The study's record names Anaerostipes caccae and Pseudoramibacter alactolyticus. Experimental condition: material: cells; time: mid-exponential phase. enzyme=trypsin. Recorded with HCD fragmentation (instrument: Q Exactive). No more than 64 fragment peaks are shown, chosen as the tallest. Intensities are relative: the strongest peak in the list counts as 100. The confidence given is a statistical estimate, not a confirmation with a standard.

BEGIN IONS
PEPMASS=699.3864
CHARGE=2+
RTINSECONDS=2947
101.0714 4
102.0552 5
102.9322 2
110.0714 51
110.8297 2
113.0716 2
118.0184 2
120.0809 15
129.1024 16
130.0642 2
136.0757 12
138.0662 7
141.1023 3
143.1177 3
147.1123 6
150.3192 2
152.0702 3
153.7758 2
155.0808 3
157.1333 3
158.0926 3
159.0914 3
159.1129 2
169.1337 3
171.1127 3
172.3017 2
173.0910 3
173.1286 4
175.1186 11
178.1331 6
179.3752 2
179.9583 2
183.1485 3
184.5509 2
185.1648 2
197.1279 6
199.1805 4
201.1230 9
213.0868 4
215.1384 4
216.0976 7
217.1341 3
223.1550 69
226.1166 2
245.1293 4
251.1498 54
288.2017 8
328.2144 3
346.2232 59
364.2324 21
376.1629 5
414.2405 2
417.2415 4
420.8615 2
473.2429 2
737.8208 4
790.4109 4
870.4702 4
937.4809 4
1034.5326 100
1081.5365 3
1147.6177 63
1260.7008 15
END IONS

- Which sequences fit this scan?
  HIIPFMLEELR
Certainty: 99%

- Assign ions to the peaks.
  1034.5326: y8; 223.1550: a2; 1147.6177: y9; 346.2232: b3-18; 251.1498: b2; 110.0714: Imm-H; 364.2324: b3; 120.0809: Imm-F; 1260.7008: y10; 175.1186: y1; 288.2017: y2; 102.0552: Imm-E; 937.4809: y7; 417.2415: y3; 245.1293: internal-PF; 790.4109: y6; 158.0926: y1-17; 217.1341: internal-PF-28

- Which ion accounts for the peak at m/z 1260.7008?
  That peak, m/z 1260.7008, is y10: the last 10 residues (IIPFMLEELR), charge 1+.

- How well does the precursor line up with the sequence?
  Compared with the calculated m/z (699.3841), the error amounts to +3.3 ppm.

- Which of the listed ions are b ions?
  b2 and b3.

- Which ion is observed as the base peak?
  The peak at m/z 1034.5326 is assigned to y8, which represents the last 8 residues (PFMLEELR), charge 1+.